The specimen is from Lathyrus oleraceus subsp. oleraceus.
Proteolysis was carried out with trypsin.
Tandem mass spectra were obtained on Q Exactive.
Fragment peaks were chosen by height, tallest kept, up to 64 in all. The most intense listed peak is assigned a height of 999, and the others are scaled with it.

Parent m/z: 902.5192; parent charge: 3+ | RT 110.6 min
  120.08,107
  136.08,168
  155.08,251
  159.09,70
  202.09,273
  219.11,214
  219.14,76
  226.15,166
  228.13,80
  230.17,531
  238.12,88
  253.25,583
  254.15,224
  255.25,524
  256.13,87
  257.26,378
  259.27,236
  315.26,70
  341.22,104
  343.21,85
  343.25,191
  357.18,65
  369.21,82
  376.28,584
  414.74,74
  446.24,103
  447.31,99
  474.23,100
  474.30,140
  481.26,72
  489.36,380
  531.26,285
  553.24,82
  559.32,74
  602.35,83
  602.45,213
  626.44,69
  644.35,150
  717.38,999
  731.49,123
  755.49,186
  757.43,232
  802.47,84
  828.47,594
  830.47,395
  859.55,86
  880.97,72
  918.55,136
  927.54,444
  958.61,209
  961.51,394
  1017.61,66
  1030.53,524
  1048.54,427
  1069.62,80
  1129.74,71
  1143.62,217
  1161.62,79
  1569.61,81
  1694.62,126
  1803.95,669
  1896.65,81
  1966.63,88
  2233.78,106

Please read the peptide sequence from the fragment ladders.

The precursor, m/z 902.5192 with charge state 3+, has neutral mass 2704.536 Da.

From the C-terminus, the y series, with water plus one proton (19.018) as its origin:
y1 376.28: +357.26 = K(+229.16)
y2 489.36: +113.08 = L/I
y3 602.45: +113.09 = L/I
y4 731.49: +129.04 = E
y5 859.55: +128.06 = Q
y6 958.61: +99.06 = V
Final y -> MH+: 1746.93 = residues left unassigned

b ladder, starting at 1.007 for a proton, read from the N-terminus:
b1 343.25: +342.24 = L/I with the terminal +229.16
b2 474.30: +131.05 = M
b? 602.35: +128.05 = possibly Q, or A + G
b? 717.38: +115.03 = D
b? 830.47: +113.09 = L/I
b? 961.51: +131.04 = M
b? 1048.54: +87.03 = S
b? 1161.62: +113.08 = L/I

The complement of y 958.61 lies 586.32 from b 1161.62: residues left unassigned

Reading, N- to C-terminus: (+229.16)-LM[128.05]DLMSL[586.32]VQELLK(+229.16) (unresolved stretches are given as masses). Each L may be isoleucine.

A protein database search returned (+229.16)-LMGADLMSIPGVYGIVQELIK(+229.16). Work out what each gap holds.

128.05 = GA (calculated 128.059)
586.32 = PGVYGI (calculated 586.311)
Whole peptide: calculated 2704.531 Da, measured 2704.536.

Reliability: almost certain
Fragment matches: 136.08 -> Y immonium, 230.17 -> tag ion, 254.15 -> int(PGV), 315.26 -> a1, 341.22 -> int(IVQ), 343.25 -> b1, 357.18 -> int(VQE), 376.28 -> y1, 474.23 -> int(PGVYG), 474.30 -> b2, 489.36 -> y2, 602.35 -> b4, 602.45 -> y3, 717.38 -> b5, 731.49 -> y4, 802.47 -> a6, 830.47 -> b6, 859.55 -> y5, 958.61 -> y6, 961.51 -> b7, 1030.53 -> b8-18, 1048.54 -> b8, 1143.62 -> b9-18, 1161.62 -> b9